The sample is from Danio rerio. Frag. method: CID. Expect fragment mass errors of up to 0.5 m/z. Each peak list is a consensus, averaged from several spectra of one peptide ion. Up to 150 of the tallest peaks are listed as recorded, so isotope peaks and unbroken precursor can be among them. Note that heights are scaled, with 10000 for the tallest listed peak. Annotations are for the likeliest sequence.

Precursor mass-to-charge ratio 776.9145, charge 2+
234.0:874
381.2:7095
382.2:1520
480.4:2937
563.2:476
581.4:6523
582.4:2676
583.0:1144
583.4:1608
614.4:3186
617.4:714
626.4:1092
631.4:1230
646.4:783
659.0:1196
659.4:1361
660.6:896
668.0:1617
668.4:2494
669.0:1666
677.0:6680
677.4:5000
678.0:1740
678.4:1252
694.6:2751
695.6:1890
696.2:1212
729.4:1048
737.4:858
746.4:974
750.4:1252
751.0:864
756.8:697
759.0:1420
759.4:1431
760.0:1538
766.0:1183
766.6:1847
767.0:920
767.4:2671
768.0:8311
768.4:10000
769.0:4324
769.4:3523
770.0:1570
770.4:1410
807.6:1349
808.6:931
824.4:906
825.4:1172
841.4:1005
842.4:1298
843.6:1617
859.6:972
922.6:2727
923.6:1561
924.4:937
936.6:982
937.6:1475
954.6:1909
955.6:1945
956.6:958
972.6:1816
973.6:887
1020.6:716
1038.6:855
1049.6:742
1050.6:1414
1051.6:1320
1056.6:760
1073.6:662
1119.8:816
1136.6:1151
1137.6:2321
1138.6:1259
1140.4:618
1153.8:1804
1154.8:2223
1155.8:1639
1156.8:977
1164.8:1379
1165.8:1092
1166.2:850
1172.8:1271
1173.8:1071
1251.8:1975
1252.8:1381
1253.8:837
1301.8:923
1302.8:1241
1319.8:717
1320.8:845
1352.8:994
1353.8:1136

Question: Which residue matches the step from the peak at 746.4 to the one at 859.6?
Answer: A residue mass of 113.1, that of leucine or isoleucine (L/I), matches the observed gap of 113.2.

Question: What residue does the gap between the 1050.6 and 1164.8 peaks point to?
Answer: That is a gap of 114.2, so it matches asparagine (N) (residue mass 114.0).

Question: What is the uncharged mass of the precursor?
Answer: 1551.814 Da, from (m/z − 1.00728) × 2.

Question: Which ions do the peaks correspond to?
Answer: 381.2: y3; 480.4: y4; 581.4: y5; 694.6: y6; 807.6: y7; 922.6: y8; 1050.6: y9; 1164.8: y10; 583.0: y10++; 1251.8: y11; 626.4: y11++; 1352.8: y12; 677.0: y12++; 631.4: b6; 746.4: b7; 859.6: b8; 972.6: b9; 1073.6: b10; 1172.8: b11; 1319.8: b12; 617.4: y11-H2O++; 614.4: b6-NH3; 729.4: b7-NH3; 841.4: b8-H2O; 954.6: b9-H2O; 955.6: b9-NH3; 1056.6: b10-NH3; 1301.8: b12-H2O; 768.4: precursor-H2O++; 382.2: y3 iso1; 582.4: y5 iso1; 923.6: y8 iso1; 956.6: b9-NH3 iso1; 973.6: b9 iso1; 1165.8: y10 iso1; 1173.8: b11 iso1; 1252.8: y11 iso1

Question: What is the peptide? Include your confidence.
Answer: SLTSNQDLLTVFSK (confidence 99%)

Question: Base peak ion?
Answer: That peak, m/z 768.4, is precursor-H2O++: the whole peptide after loss of water.